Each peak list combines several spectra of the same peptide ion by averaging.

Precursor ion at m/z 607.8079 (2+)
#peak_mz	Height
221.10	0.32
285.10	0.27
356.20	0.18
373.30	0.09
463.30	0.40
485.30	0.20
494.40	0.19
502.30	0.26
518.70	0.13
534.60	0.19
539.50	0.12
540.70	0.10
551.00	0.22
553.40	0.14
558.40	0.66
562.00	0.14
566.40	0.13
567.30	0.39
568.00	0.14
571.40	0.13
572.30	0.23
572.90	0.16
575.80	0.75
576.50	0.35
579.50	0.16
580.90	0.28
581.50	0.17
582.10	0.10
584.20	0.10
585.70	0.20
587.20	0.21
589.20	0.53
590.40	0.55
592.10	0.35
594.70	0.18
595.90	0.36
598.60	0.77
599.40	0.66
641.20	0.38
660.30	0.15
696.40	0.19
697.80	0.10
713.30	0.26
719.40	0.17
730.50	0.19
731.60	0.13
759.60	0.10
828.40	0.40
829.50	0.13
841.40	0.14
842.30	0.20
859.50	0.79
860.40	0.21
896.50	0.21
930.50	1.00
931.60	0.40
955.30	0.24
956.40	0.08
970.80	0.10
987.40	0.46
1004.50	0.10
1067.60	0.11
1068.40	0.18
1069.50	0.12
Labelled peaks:
y3 +IIK 373.30
y4 +E 502.30
y6 +LD 730.50
y7 +E 859.50
y8 +A 930.50
y9 +H 1067.60
b2 +M[Oxidation]H 285.10
b3 +A 356.20
b6 +ELD 713.30
b7 +E 842.30
b8 +I 955.30
b9 +I 1068.40
y4-NH3 or b4 485.30
precursor-H2O²⁺ 598.60
y7 13C 860.40
y8 13C 931.60
b8 13C 956.40
b9 13C 1069.50
Putative IDs:
  M[Oxidation]HAELDEIIK	almost certain
Bond coverage: 8 of 9

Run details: The sample was sourced from Schizosaccharomyces pombe. Note that fragmentation was by CID. MS2 resolution: low (0.5 m/z tolerance).